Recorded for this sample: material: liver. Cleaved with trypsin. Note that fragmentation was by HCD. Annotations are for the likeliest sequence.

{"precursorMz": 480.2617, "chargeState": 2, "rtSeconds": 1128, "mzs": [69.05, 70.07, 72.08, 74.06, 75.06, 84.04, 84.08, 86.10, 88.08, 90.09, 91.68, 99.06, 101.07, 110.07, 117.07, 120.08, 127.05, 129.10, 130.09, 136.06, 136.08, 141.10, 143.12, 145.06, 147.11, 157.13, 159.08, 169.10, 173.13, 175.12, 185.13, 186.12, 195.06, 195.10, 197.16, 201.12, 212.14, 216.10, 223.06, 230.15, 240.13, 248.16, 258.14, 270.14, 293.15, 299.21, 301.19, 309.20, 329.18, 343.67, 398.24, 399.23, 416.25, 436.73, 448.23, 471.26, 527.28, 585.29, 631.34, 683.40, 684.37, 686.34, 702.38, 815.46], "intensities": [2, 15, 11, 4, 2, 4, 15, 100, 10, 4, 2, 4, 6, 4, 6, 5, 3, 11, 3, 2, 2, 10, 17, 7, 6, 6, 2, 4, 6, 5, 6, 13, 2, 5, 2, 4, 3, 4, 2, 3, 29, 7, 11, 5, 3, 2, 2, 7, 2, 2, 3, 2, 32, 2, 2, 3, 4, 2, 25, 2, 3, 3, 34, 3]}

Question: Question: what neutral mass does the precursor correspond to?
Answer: Computed: 958.509 Da. Method: (m/z − 1.00728) × 2.

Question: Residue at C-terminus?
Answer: K, that is, lysine.

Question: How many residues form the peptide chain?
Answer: It has 10 residues.

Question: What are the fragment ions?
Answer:
147.11: y1
248.16: y2
416.25: y4
631.34: y6
702.38: y7
815.46: y8
145.06: b2
258.14: b3
329.18: b4
129.10: y1-H2O
130.09: y1-NH3
301.19: y3-H2O
398.24: y4-H2O
527.28: y5-NH3
684.37: y7-H2O
127.05: b2-H2O
240.13: b3-H2O
117.07: a2
230.15: a3
471.26: prec-H2O++
141.10: internal-PA-CO
157.13: internal-LA-CO
159.08: internal-AS
169.10: internal-PA
173.13: internal-SL-CO
185.13: internal-LA
201.12: internal-SL
216.10: internal-SQ
270.14: internal-PAT
70.07: imm(P)
74.06: imm(T)
84.04: imm(Q-NH3)
84.08: imm(K-NH3)
86.10: imm(L/I)
101.07: imm(Q)

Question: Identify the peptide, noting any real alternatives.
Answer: GSLASQPATK (prob. 99%)

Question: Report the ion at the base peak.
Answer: You are looking at imm(L/I) at m/z 86.10, which corresponds to the immonium ion of leucine or isoleucine.

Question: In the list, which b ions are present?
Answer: b2, b3 and b4.

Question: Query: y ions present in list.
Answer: y1, y2, y4, y6, y7 and y8.

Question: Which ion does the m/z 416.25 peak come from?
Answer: The ion at m/z 416.25 is y4, corresponding to the last 4 residues (PATK), charge 1+.